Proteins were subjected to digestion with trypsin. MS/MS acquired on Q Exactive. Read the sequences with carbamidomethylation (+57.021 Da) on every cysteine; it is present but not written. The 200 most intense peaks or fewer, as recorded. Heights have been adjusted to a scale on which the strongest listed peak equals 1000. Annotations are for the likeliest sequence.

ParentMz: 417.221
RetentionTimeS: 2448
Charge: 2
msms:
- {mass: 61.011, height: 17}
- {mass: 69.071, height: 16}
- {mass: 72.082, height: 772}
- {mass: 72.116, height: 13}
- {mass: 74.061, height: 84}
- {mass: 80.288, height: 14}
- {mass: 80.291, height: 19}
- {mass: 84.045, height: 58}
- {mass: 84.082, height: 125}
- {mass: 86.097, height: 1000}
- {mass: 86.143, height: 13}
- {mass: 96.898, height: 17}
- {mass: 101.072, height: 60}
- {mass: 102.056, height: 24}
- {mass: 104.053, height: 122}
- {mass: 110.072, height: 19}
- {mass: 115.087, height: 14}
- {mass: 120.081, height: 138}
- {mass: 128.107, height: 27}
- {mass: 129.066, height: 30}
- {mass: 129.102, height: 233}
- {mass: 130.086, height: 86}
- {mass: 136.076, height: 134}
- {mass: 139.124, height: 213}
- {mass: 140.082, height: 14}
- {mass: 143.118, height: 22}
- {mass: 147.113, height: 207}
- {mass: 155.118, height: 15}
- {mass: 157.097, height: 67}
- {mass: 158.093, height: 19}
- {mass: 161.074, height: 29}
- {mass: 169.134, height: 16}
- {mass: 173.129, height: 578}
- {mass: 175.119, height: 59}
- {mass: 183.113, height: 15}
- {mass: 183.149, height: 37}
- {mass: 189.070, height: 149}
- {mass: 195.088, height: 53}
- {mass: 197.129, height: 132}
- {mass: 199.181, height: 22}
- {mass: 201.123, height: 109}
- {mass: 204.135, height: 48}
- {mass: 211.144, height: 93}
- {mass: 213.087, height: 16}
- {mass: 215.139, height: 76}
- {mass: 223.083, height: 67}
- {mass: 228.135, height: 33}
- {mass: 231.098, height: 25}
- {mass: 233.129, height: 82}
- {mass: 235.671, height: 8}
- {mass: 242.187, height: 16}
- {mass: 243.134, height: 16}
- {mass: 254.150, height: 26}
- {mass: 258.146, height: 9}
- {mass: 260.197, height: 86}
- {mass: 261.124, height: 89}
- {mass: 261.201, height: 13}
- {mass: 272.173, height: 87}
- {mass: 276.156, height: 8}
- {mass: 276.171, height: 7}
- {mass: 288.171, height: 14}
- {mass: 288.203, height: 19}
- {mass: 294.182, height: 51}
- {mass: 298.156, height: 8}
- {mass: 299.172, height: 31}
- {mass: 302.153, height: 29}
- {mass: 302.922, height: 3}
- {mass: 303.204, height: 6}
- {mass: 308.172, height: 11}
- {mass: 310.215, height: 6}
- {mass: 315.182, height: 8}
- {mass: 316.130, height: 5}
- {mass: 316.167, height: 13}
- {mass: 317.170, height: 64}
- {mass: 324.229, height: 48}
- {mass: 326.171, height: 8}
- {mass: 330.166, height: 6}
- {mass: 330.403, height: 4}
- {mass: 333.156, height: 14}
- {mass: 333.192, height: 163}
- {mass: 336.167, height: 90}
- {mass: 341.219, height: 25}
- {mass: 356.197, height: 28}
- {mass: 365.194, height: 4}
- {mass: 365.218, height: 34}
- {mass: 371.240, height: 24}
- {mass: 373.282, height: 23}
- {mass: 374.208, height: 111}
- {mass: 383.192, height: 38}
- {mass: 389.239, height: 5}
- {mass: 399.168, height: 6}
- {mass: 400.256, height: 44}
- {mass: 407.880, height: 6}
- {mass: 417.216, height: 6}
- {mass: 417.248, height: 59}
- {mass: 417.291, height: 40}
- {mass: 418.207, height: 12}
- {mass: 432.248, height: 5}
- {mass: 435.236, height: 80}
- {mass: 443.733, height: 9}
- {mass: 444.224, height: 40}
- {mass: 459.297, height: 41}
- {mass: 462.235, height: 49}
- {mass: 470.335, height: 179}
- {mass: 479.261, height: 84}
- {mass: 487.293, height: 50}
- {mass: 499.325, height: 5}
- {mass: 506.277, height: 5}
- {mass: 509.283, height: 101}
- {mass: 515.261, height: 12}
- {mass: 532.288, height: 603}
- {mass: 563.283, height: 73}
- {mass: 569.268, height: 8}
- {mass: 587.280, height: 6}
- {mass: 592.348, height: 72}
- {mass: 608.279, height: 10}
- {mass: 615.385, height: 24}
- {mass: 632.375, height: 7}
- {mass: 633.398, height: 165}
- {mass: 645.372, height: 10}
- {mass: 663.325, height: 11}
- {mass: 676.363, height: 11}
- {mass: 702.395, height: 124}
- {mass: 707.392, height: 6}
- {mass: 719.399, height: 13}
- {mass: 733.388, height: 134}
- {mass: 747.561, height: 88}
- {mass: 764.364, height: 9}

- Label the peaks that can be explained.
  175.119 y(1), 272.173 y(2), 435.236 y(3), 532.288 y(4), 645.372 y(5), 702.395 y(6), 189.070 b(2), 302.153 b(3), 158.093 y(1)-NH3, 515.261 y(4)-NH3, 161.074 a(2), 374.208 LPY internal, 86.097 L/I immonium, 104.053 M immonium, 136.076 Y immonium

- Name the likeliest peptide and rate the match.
  MGLPYPR
Confidence: secure
Alternatives: none

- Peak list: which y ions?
  y1, y2, y3, y4, y5 and y6.

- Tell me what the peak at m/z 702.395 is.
  m/z 702.395 represents y(6), namely the last 6 residues (GLPYPR), charge 1+.